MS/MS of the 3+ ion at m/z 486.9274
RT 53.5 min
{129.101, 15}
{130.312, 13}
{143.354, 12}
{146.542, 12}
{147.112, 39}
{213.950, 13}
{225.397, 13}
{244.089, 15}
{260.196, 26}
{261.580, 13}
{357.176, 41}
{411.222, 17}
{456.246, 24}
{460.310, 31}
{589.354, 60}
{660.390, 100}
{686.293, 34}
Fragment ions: y(1)+ at 147.112 | y(2)+ at 260.196 | y(4)+ at 460.310 | y(5)+ at 589.354 | y(6)+ at 660.390 | b(3)+ at 357.176 | b(4)+ at 456.246 | b(6)+ at 686.293 | y(1)-H2O+ at 129.101
Peptide candidates:
#1 LNEVDDLAESLIK (confidence 99%)
Precursor error: -0.7 ppm
Share of listed intensity explained: 77%
Bonds covered: 8 of 12
Protein's organism: Caenorhabditis elegans

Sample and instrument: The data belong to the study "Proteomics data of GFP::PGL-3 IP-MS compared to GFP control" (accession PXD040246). The sample was taken from Caenorhabditis elegans. Conditions of this sample: material: embryos; treatment: heat stress (26 °C); extract: GFP-Trap immunoprecipitation. The digesting enzyme was trypsin. The measurements used Orbitrap Exploris 480 as the mass spectrometer and HCD for fragmentation.